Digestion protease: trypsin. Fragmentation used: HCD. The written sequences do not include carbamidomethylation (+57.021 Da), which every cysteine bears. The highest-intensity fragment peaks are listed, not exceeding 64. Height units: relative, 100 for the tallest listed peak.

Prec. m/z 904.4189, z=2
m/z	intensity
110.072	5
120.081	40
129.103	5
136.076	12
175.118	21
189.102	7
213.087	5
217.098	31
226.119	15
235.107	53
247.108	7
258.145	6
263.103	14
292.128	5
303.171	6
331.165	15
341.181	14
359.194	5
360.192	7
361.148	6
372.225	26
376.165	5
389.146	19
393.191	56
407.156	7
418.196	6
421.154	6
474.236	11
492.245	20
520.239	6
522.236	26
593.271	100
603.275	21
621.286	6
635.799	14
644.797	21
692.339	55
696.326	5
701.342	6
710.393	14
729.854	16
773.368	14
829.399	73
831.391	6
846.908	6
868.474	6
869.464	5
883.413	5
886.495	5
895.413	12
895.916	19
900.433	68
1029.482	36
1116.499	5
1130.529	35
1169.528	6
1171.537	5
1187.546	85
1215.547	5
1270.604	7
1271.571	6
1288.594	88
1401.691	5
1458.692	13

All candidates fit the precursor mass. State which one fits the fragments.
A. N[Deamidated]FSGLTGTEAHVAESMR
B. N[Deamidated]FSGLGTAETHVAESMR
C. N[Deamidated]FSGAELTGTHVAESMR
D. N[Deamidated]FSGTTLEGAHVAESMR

N[Deamidated]FSGLTGTEAHVAESMR, candidate A.

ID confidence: 99%
Explained peaks:
ion	m/z
H immonium	110.07
F immonium	120.08
y1	175.12
a2	235.11
int SGL	258.15
b2	263.10
int FSG	292.13
int SGLT	359.19
y3-NH3	376.17
b4-H2O	389.15
y3	393.19
b4	407.16
a5	492.25
b5	520.24
y4	522.24
y5	593.27
b6-H2O	603.28
b6	621.29
y12-H2O^2	635.80
y12^2	644.80
y6	692.34
y13^2	701.34
y14^2	729.85
y15^2	773.37
y7	829.40
y16^2	846.91
y8-NH3	883.41
p-H2O^2	895.41
p-NH3^2	895.92
y8	900.43
y9	1029.48
b11	1116.50
y10	1130.53
y11-H2O	1169.53
y11	1187.55
b12	1215.55
y12-NH3	1271.57
y12	1288.59
y13	1401.69
y14	1458.69